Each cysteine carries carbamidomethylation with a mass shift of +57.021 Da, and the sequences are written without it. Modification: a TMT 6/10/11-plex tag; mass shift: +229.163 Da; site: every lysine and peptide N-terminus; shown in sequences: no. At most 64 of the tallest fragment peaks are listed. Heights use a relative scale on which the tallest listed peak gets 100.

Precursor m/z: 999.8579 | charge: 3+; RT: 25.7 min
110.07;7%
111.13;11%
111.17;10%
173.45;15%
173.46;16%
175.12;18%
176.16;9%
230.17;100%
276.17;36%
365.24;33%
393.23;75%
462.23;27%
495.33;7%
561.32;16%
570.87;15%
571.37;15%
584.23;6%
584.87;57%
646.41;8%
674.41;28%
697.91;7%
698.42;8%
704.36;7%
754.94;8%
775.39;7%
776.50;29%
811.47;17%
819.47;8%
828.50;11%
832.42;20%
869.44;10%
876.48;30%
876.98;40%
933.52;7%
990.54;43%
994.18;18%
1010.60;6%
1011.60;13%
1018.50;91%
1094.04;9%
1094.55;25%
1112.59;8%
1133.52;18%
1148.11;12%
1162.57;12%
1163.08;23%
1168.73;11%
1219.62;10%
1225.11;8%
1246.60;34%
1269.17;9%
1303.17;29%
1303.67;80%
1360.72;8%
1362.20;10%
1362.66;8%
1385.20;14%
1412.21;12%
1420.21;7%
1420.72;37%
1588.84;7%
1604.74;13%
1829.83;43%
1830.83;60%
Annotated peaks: 175.12 -> y1, 276.17 -> y2, 462.23 -> y4, 704.36 -> y6, 775.39 -> y7, 832.42 -> y8, 1018.50 -> y9, 1133.52 -> y10, 1246.60 -> y11, 1829.83 -> y16, 1094.04 -> y17²⁺, 1162.57 -> y18²⁺, 1303.17 -> y21²⁺, 393.23 -> b1, 561.32 -> b3, 674.41 -> b4, 811.47 -> b5, 1168.73 -> b6, 584.87 -> b6²⁺, 697.91 -> b8²⁺, 754.94 -> b9²⁺, 876.48 -> b11²⁺, 990.54 -> b13²⁺, 1412.21 -> b21²⁺, 365.24 -> a1, 646.41 -> a4, 994.18 -> precursor-NH3³⁺, 495.33 -> int HK, 584.23 -> int PENQD, 776.50 -> int PALHK, 110.07 -> immonium H, 230.17 -> intact tag, 698.42 -> b8²⁺+i, 876.98 -> b11²⁺+i, 1163.08 -> y18²⁺+i, 1303.67 -> y21²⁺+i, 1830.83 -> y16+i
Candidate: YPALHKPENQDIDWGALEGETR (prob. 99%)
PTMs: only the fixed ones
Calculated monoisotopic mass: 2996.5398 Da
Precursor error: +4.0 ppm
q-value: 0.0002
Organism: Homo sapiens
Observed mass: 2996.552 Da
Residues the ladder does not order: P2-A3, P7-E8, Q10-D11, L17-E18, G19-E20

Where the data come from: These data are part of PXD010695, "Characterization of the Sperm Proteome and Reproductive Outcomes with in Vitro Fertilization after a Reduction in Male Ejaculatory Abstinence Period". The sample analysed here came from Homo sapiens. Sample conditions: material: sperm from semen; clinical group: normal. The protein sample was treated with trypsin for digestion. The peptide ions were fragmented by HCD; the mass spectrometer was Orbitrap Fusion.